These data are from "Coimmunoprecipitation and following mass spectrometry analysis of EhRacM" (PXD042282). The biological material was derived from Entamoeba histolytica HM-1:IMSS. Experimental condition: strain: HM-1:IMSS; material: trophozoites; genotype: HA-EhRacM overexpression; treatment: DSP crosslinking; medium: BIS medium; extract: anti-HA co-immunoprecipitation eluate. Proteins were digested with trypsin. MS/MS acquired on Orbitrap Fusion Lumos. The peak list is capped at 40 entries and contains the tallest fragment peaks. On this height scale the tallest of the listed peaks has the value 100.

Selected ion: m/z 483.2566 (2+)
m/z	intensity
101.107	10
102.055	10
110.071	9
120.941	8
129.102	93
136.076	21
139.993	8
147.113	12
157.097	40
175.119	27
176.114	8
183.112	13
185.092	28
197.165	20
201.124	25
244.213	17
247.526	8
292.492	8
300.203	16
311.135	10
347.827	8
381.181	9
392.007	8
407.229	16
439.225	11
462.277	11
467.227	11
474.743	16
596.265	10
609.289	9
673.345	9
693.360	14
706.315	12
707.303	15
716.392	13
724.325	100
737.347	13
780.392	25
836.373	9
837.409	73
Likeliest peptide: KIQEYER
Estimated confidence: almost certain, 99%
Modified residues: none; Calculated monoisotopic mass: 964.4978 Da; Precursor mass error: +0.9 ppm; Bond coverage: 5 of 6; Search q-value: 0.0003; Protein match: Uncharacterized protein (EHI_041580, C4MBB8); Residues: 238-244; Taxon: Entamoeba histolytica; Observed mass: 964.499 Da; Residues the ladder does not order: Y5-E6
Peak labels: 101.107 -> a(1), 102.055 -> E immonium, 136.076 -> Y immonium, 175.119 -> y(1), 467.227 -> y(3), 474.743 -> precursor-NH3++, 596.265 -> y(4), 706.315 -> y(5)-H2O, 707.303 -> y(5)-NH3, 724.325 -> y(5), 837.409 -> y(6)